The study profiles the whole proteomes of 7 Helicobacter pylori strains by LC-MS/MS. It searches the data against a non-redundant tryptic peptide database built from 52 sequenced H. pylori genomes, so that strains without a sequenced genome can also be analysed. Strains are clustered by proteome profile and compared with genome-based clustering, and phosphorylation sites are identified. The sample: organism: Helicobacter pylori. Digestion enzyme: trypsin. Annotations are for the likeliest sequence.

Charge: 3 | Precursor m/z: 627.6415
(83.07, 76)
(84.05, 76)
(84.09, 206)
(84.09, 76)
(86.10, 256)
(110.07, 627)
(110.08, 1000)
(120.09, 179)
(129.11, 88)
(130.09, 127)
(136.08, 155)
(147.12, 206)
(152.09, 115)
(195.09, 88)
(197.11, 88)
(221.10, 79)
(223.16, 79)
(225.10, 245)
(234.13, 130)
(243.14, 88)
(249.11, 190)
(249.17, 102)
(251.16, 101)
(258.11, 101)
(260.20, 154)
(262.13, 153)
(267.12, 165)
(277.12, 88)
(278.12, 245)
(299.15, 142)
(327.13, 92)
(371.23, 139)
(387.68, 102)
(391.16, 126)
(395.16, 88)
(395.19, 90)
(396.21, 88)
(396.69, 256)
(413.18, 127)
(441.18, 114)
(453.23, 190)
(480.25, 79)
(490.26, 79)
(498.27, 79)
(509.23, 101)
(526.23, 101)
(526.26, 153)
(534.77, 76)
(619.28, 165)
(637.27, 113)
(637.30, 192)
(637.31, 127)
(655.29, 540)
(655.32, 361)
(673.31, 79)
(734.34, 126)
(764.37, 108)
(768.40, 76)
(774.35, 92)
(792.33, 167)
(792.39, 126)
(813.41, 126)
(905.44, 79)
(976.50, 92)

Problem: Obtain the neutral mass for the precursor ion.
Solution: From (m/z − 1.00728) × 3 we get 1879.903 Da.

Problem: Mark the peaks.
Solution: 260.20 [y2 +IK], 813.41 [y6], 976.50 [y7 +Y], 225.10 [b2 +HS], 413.18 [b4 +ST], 526.26 [b5 +L], 655.32 [b6 +E], 792.39 [b7 +H], 396.69 [b7++], 905.44 [b8 +L], 453.23 [b8++], 534.77 [b9++ +Y], 673.31 [b11++ +YN], 130.09 [y1-NH3], 371.23 [y3-H2O], 395.16 [b4-H2O], 637.30 [b6-H2O], 774.35 [b7-H2O], 387.68 [b7-H2O++], 197.11 [a2], 498.27 [a5], 764.37 [a7], 391.16 [int(NFE)], 441.18 [int(YYN)], 110.07 [Imm-H]

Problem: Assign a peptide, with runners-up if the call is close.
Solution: HSSTLEHLYYNFEIK - 99%

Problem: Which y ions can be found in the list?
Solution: y2, y6 and y7.